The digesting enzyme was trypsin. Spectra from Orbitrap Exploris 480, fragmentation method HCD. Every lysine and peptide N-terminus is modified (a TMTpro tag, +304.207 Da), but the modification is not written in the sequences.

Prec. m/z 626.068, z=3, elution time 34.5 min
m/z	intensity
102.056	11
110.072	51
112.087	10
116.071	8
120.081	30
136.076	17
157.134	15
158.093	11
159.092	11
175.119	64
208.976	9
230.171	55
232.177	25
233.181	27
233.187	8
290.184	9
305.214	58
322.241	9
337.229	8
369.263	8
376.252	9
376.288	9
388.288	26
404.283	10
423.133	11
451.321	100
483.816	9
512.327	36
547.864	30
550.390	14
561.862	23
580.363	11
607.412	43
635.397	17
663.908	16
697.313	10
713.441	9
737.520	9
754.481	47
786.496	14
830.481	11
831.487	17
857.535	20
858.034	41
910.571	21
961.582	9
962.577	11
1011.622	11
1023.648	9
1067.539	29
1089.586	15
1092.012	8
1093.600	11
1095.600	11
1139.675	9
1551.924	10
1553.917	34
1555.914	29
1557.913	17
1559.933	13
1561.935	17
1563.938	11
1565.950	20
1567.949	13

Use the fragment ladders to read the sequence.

Precursor at m/z 626.068 and 3+, hence neutral mass 1875.182 Da.

y ladder as read from the C-terminus, with water plus a proton (19.018) as the base:
y1 451.321: +432.303 = K(+304.21)
y2 550.390: +99.069 = V
y3 607.412: +57.022 = G
y4 754.481: +147.069 = F
y ion 910.571: +156.090 = a mass that would fit R, or G + V
y ion 1011.622: +101.051 = T
y ion 1139.675: +128.053 = Q
Between the last y ion and the whole peptide (MH+): 736.51 = K(+304.21) with the terminal +304.21

b series, N-terminal end first, starting from the mass of a proton (1.007):
b1 737.520: +736.513 = K(+304.21) with the terminal +304.21
b ion 1023.648: +286.128 = a stretch that the mass alone does not identify

From b 1023.648, y 910.571 and the neutral mass: 57.02 = G
From b 1023.648, y 754.481 and the neutral mass: 99.07 = V

The peptide in the match is KQTGVFGVK, at 1875.176 Da by calculation.

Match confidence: 0.99
What each peak is: 451.32 (y1), 550.39 (y2), 607.41 (y3), 754.48 (y4), 910.57 (y6), 1011.62 (y7), 1139.68 (y8), 737.52 (b1), 369.26 (b1++), 483.82 (b3++), 1023.65 (b4), 512.33 (b4++), 561.86 (b5++), 635.40 (b6++), 663.91 (b7++), 713.44 (b8++), 120.08 (immonium F), 305.21 (tag ion)